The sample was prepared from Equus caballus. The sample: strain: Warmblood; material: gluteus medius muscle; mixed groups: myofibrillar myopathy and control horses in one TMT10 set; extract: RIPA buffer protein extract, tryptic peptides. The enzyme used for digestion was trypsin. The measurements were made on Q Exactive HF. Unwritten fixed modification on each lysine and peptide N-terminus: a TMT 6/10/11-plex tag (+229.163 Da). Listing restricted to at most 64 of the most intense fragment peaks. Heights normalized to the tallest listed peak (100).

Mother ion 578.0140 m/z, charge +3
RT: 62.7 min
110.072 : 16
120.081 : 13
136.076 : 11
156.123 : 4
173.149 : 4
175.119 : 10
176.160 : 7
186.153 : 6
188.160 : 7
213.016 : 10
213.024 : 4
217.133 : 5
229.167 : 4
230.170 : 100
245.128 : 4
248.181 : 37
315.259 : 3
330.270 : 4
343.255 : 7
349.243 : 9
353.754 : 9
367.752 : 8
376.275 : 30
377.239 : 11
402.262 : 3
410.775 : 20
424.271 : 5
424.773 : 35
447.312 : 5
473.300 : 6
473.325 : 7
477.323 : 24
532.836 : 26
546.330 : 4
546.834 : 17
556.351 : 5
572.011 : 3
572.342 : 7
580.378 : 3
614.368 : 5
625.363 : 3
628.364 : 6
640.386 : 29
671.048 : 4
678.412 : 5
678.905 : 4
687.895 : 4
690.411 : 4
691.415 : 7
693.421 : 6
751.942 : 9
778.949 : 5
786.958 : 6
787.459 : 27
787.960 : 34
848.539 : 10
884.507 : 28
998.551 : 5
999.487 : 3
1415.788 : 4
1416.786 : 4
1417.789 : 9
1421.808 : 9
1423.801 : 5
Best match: FKNPFYTK
Match confidence: 0.99
Modifications: only the fixed ones; Chemical formula: C76[13C]12H133N14[15N]3O18; Calculated monoisotopic mass: 1731.0328 Da; Intensity explained: 53%; Bonds covered: 7 of 7; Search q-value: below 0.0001; Measured neutral mass: 1731.020 Da; Order taken from the database: none
Peak assignments:
immonium F: 120.081
immonium Y: 136.076
tag ion: 230.170
a1: 349.243
b2^2+: 367.752
y1: 376.275
b1: 377.239
b3^2+: 424.773
b4^2+: 473.300
y2: 477.323
b5^2+: 546.834
p-H2O^3+: 572.011
p-NH3^3+: 572.342
b6^2+: 628.364
y3: 640.386
y7^2+: 678.412
y4: 787.459
b3: 848.539
y5: 884.507
y6: 998.551